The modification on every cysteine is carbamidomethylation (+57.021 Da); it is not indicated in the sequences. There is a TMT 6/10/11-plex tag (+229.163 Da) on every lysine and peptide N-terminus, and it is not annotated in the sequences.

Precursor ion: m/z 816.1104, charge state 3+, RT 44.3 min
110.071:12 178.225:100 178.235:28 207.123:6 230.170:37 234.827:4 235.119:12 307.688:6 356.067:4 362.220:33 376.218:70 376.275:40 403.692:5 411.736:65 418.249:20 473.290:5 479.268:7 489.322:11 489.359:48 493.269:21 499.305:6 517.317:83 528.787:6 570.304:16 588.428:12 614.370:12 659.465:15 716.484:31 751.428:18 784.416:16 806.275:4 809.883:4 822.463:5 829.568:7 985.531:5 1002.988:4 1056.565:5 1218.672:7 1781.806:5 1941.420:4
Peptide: STVPHAYATANCDLGAVLK
ID confidence: 99%
PTMs: only the fixed ones
Theoretical neutral mass: 2445.3092 Da
Measured neutral mass: 2445.309 Da
Fragment matches: 376.275 is y1 | 489.359 is y2 | 588.428 is y3 | 659.465 is y4 | 716.484 is y5 | 829.568 is y6 | 1218.672 is y9 | 418.249 is b2 | 517.317 is b3 | 614.370 is b4 | 751.428 is b5 | 376.218 is b5 2+ | 822.463 is b6 | 411.736 is b6 2+ | 985.531 is b7 | 493.269 is b7 2+ | 1056.565 is b8 | 528.787 is b8 2+ | 499.305 is b3-H2O | 570.304 is b9-H2O 2+ | 489.322 is a3 | 207.123 is internal-PH-CO | 235.119 is internal-PH | 110.071 is imm(H) | 230.170 is cleaved tag

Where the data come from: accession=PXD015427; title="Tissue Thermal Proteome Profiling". This one is from Rattus norvegicus. Peptides were generated by digestion with trypsin. Instrument = Q Exactive; fragmentation = HCD.